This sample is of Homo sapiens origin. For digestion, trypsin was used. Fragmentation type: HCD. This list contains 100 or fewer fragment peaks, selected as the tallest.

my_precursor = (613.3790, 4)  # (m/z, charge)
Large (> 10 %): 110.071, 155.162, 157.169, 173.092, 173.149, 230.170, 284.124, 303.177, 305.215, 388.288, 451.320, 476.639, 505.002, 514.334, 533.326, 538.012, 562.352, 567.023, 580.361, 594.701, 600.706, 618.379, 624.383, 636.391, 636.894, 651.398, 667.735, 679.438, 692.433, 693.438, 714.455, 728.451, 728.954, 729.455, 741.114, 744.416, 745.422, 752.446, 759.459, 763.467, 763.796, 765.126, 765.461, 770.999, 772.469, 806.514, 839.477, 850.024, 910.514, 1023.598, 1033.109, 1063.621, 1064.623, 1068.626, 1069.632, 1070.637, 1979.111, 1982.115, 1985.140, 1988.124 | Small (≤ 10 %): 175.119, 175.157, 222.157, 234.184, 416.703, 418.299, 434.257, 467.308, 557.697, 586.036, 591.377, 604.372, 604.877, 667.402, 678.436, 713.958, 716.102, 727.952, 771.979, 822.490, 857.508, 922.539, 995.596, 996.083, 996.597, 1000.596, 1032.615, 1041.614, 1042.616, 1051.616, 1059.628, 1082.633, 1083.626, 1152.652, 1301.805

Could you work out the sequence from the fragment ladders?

Precursor record: m/z 613.3790 | charge 4+ | neutral mass 2449.487 Da.

y ions in order from the C-terminus, measured from water plus a proton (19.018):
y1 451.320: +432.302 = K(+304.21)
y2 580.361: +129.041 = E
y3 651.398: +71.037 = A
y4 752.446: +101.048 = T
y5 839.477: +87.031 = S
y6 910.514: +71.037 = A
y7 1023.598: +113.084 = L/I
y8 1152.652: +129.054 = E
From: last y ion; to: whole peptide (MH+); difference: 1297.84 = an unread stretch

Reading, N- to C-terminus: <1297.84>ELASTAEK[TMTpro] (unresolved stretches are given as masses). I and L are not distinguished.

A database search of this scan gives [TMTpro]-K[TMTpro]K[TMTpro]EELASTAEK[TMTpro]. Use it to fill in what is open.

1297.84 = [TMTpro]-K[TMTpro]K[TMTpro]E (calculated 1297.854)
Its calculated mass is 2449.490 Da, and the precursor gives 2449.487.

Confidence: near certain
Matched peaks: y1 451.320 | y2 580.361 | y3 651.398 | y4 752.446 | y5 839.477 | y6 910.514 | y7 1023.598 | y8 1152.652 | b4++ 714.455 | b4+++ 476.639 | b5++ 770.999 | b5+++ 514.334 | b6++ 806.514 | b6+++ 538.012 | b7++ 850.024 | b7+++ 567.023 | b8+++ 600.706 | b9+++ 624.383 | b10++ 1000.596 | b10+++ 667.402 | y2-H2O 562.352 | whole tag 305.215 | b10+++ M+1 667.735